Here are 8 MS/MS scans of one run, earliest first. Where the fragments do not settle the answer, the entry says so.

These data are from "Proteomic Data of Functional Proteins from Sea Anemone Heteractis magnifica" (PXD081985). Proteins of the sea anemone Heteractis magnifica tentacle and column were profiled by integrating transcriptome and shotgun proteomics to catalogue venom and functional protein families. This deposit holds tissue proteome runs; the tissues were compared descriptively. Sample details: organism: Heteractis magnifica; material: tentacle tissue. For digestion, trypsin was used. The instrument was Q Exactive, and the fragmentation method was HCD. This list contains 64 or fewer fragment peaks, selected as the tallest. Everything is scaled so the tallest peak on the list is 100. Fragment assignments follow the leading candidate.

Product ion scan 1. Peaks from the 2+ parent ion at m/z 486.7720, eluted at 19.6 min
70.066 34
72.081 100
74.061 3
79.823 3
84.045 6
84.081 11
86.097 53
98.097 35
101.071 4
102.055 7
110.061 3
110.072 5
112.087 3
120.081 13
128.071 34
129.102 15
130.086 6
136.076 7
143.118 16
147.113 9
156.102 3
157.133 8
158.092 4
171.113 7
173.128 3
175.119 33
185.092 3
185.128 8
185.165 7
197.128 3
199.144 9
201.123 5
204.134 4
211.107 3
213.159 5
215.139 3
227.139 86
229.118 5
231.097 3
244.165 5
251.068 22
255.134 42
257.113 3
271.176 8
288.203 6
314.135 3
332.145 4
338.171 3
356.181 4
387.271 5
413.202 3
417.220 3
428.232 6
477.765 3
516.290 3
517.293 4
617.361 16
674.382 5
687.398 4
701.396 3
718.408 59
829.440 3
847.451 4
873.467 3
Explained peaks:
* 175.119 = y1
* 288.203 = y2
* 387.271 = y3
* 617.361 = y5
* 718.408 = y6
* 847.451 = y7
* 255.134 = b2
* 356.181 = b3
* 158.092 = y1-NH3
* 271.176 = y2-NH3
* 829.440 = y7-H2O
* 338.171 = b3-H2O
* 98.097 = a1
* 227.139 = a2
* 477.765 = parent-H2O++
* 173.128 = internal TV-CO
* 185.165 = internal VI-CO
* 201.123 = internal TV
* 213.159 = internal VI
* 231.097 = internal ET
* 314.135 = internal TET-H2O
* 332.145 = internal TET
* 72.081 = imm. V
* 74.061 = imm. T
* 84.045 = imm. E-H2O
* 86.097 = imm. L/I
* 102.055 = imm. E
* 112.087 = imm. R-NH3
Best candidate: [+26.0157]-VETETVIR (prob. 0.85); alternatively none of these (prob. 0.15)
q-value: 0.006

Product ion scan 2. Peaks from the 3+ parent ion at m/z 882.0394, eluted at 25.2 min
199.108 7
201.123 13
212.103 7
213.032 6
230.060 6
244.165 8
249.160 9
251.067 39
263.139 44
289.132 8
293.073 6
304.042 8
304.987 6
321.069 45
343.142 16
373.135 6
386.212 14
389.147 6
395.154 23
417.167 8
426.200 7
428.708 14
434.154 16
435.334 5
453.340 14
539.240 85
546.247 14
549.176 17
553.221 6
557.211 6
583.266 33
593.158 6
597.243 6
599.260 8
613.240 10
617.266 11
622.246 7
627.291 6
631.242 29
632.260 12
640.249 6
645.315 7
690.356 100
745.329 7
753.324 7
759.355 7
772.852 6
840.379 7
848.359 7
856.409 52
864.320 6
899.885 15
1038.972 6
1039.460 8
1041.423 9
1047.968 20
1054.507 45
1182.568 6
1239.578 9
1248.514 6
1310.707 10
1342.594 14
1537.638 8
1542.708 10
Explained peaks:
* 840.379 = y14++
* 1047.968 = y18++
* 321.069 = b2
* 434.154 = b3
* 549.176 = b4
* 1038.972 = y18-H2O++
* 1039.460 = y18-NH3++
* 293.073 = a2
Best candidate: C[+57.0215]C[+57.0215]LDPTGC[+57.0215]FSVC[+57.0215]RDPPNDC[+57.0215]KGK isolated at M+1 (prob. 0.60); alternatively none of these (prob. 0.40)

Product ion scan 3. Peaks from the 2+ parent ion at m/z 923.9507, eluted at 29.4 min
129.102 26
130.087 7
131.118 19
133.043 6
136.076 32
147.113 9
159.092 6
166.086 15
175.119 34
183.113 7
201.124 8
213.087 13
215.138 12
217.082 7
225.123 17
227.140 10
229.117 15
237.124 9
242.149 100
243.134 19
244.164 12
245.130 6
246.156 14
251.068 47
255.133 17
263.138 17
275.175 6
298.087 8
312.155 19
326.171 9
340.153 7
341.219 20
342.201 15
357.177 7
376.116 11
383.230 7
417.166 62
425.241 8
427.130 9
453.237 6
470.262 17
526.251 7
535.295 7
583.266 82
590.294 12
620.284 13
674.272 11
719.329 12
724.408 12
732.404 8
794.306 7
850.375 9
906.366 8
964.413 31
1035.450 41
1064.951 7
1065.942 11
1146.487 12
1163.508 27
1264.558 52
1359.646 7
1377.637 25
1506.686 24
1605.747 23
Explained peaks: nothing assigned
Best candidate: no peptide assigned

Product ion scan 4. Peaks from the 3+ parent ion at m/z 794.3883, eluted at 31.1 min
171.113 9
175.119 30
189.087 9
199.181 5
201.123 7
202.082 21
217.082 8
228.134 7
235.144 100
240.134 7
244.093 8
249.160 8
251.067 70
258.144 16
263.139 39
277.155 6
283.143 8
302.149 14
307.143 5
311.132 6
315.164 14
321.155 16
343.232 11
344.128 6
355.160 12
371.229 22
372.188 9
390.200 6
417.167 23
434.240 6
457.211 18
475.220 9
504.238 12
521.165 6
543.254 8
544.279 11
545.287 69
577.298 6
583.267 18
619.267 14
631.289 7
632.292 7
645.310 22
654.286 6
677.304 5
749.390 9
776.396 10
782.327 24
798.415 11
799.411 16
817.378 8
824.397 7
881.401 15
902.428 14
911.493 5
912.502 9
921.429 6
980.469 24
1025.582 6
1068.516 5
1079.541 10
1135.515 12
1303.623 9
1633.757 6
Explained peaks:
* 390.200 = y3
* 504.238 = y4
* 619.267 = y5
* 782.327 = y6
* 881.401 = y7
* 980.469 = y8
* 1079.541 = y9
* 1303.623 = y11
* 1633.757 = y14
* 817.378 = y14++
* 902.428 = y16++
* 263.139 = b2
* 577.298 = b5
* 258.144 = y2-H2O
* 372.188 = y3-H2O
* 235.144 = a2
* 315.164 = internal SNL
Best candidate: YVSNLGITNDSHVVVYDNNEK isolated at M+1 (prob. 0.99)
Molecular formula: C103H158N28O37
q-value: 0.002

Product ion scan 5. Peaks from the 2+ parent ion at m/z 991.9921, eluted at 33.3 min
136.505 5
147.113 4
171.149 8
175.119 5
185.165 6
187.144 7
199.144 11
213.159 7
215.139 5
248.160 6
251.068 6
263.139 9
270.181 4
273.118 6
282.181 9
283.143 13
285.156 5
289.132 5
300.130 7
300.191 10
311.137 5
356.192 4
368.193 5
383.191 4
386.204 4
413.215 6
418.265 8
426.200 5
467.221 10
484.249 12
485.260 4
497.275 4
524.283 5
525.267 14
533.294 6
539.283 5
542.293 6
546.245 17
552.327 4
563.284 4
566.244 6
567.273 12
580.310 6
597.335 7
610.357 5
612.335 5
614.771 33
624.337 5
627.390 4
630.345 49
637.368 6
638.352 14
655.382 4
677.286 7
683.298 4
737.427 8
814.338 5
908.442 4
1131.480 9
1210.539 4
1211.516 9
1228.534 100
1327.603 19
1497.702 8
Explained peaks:
* 175.119 = y1
* 546.245 = y4
* 677.286 = y5
* 814.338 = y6
* 1131.480 = y9
* 566.244 = y9++
* 1228.534 = y10
* 614.771 = y10++
* 1327.603 = y11
* 1497.702 = y13
* 213.159 = b2
* 270.181 = b3
* 542.293 = b6
* 655.382 = b7
* 1211.516 = y10-NH3
* 524.283 = b6-H2O
* 525.267 = b6-NH3
* 637.368 = b7-H2O
* 638.352 = b7-NH3
* 185.165 = a2
* 273.118 = internal GNT
* 285.156 = internal LGN
* 386.204 = internal LGNT
* 683.298 = internal PPGYHM
Best candidate: VLGNTGIVPPGYHMPNC[+57.0215]R isolated at M+1 (prob. 0.99)
Molecular formula: C86H136N26O24S2
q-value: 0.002

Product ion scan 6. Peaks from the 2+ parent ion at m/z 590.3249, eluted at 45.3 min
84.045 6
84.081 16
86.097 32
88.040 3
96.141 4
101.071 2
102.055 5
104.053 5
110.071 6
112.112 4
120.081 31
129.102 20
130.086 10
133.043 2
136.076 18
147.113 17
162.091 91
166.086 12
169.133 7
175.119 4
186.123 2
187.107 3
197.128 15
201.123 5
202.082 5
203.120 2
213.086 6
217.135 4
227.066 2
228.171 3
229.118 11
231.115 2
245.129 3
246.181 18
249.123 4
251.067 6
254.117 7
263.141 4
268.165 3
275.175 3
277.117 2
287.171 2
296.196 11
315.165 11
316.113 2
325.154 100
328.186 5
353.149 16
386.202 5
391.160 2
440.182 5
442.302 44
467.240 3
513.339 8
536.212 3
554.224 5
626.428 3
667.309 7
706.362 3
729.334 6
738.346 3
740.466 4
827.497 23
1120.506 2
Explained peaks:
* 147.113 = y1
* 246.181 = y2
* 442.302 = y4
* 513.339 = y5
* 626.428 = y6
* 740.466 = y7
* 827.497 = y8
* 353.149 = b2
* 440.182 = b3
* 554.224 = b4
* 667.309 = b5
* 738.346 = b6
* 129.102 = y1-H2O
* 130.086 = y1-NH3
* 228.171 = y2-H2O
* 536.212 = b4-H2O
* 162.091 = a1
* 325.154 = a2
* 169.133 = internal PV-CO
* 197.128 = internal PV
* 202.082 = internal SN
* 268.165 = internal APV
* 296.196 = internal PVV
* 315.165 = internal SNL
* 386.202 = internal SNLA
* 84.081 = imm. K-NH3
* 86.097 = imm. L/I
* 136.076 = imm. Y
Best candidate: [+26.0157]-YYSNLAPVVK (prob. 0.90)
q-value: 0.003

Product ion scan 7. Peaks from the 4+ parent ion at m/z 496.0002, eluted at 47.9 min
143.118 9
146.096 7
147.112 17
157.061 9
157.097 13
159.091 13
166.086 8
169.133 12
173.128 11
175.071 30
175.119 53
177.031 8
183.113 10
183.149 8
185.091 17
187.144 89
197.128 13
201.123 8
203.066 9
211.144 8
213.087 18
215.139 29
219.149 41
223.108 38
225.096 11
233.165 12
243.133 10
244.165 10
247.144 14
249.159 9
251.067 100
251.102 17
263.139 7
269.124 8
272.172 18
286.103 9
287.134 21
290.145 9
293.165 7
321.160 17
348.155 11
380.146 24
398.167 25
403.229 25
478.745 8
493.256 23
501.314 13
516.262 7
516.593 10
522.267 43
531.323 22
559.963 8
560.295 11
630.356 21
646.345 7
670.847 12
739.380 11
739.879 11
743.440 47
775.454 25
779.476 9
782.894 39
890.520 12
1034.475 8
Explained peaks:
* 175.119 = y1
* 290.145 = y2
* 403.229 = y3
* 531.323 = y4
* 646.345 = y5
* 478.745 = y7++
* 670.847 = y10++
* 739.380 = y11++
* 493.256 = y11+++
* 782.894 = y12++
* 522.267 = y12+++
* 559.963 = y13+++
* 203.066 = b2
* 286.103 = b3-H2O
* 175.071 = a2
* 560.295 = y13+++ isotope
* 739.879 = y11++ isotope
Best candidate: DSTISHVRD[+14.0157]YFDKLDR (prob. 0.55); alternatively DSTISHVR[+14.0157]DYFDKLDR (prob. 0.30); alternatively none of these (prob. 0.15)
Positional isomers that this scan does not fully resolve.

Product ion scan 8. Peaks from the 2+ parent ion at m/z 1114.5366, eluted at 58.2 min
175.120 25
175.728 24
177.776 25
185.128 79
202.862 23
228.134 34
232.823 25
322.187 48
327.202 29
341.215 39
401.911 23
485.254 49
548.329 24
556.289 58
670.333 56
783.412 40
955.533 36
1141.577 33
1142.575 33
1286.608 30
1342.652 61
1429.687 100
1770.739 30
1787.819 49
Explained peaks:
* 175.120 = y1
* 322.187 = y2
* 485.254 = y3
* 556.289 = y4
* 670.333 = y5
* 783.412 = y6
* 1141.577 = y9
* 1342.652 = y12
* 1429.687 = y13
* 1787.819 = y16
* 185.128 = b2
* 341.215 = b4
* 228.134 = internal LN
* 327.202 = internal AVGV
* 1142.575 = y9 isotope
Best candidate: IAVGVDNESGGSWTALNAYFR isolated at M+1 (prob. 0.45); alternatively IAVGVDN[+0.9840]ESGGSWTALNAYFR (prob. 0.40)
Deamidation and a 13C precursor both add about 1 Da.